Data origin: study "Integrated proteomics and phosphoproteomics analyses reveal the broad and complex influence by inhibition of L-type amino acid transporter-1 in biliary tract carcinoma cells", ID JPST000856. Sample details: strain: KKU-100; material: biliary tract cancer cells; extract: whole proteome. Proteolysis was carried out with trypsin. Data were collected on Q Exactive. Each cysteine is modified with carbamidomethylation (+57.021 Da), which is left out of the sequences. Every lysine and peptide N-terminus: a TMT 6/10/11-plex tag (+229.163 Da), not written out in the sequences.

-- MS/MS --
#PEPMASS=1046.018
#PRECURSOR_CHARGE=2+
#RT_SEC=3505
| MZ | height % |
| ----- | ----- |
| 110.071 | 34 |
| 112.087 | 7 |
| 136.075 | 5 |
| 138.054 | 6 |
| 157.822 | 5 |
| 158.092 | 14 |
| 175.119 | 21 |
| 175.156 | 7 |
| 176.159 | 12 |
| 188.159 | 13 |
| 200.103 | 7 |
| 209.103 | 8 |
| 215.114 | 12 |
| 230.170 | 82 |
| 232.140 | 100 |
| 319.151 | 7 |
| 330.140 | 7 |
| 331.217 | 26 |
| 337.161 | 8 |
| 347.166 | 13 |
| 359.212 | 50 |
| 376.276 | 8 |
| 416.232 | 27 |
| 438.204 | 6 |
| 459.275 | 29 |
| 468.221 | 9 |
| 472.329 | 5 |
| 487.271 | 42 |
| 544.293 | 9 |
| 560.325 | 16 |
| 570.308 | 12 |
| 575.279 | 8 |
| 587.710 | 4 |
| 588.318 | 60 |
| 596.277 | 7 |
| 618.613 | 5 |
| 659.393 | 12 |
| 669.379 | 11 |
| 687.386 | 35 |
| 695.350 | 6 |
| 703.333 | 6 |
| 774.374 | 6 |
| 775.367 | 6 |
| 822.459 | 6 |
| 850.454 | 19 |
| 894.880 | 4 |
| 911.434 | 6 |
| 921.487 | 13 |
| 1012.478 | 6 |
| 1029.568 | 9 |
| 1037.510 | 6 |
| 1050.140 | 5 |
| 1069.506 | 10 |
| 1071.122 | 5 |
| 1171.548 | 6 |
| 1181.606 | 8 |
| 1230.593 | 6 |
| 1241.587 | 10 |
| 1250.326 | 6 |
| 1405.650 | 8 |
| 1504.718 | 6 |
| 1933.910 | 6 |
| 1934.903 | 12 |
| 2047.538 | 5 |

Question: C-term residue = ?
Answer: Arginine (R).

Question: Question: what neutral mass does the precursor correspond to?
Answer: 2090.021 Da, from (m/z − 1.00728) × 2.

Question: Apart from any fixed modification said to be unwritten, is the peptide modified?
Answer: No.

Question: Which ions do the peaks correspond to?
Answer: {"y2": 232.140, "whole tag": 230.170, "b4": 588.318, "b1": 359.212, "b3": 487.271, "b5": 687.386, "imm H": 110.071, "a3": 459.275, "b2": 416.232, "a1": 331.217, "y1": 175.119, "b6": 850.454, "a4": 560.325, "y1-17": 158.092, "b7": 921.487, "y3": 347.166, "b4-18": 570.308, "y2-17": 215.114, "a5": 659.393, "b5-18": 669.379, "y10": 1069.506, "y12": 1241.587, "internal-HAQ": 337.161, "internal-HA": 209.103, "y5": 575.279, "internal-AQ": 200.103, "imm R-17": 112.087, "y3-17": 330.140, "y6": 703.333, "y8": 911.434, "y7": 774.374, "prec-17(2+)": 1037.510, "a6": 822.459, "y9": 1012.478, "imm Y": 136.075}

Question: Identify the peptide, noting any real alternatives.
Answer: EGATVYATGTHAQVEDGR (confidence 99%)

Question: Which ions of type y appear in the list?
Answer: y1, y2, y3, y5, y6, y7, y8, y9, y10 and y12.

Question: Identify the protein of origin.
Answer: Pyrroline-5-carboxylate reductase 1, mitochondrial (PYCR1, P32322), residues 130 to 147.

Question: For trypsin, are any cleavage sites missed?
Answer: Count: 0.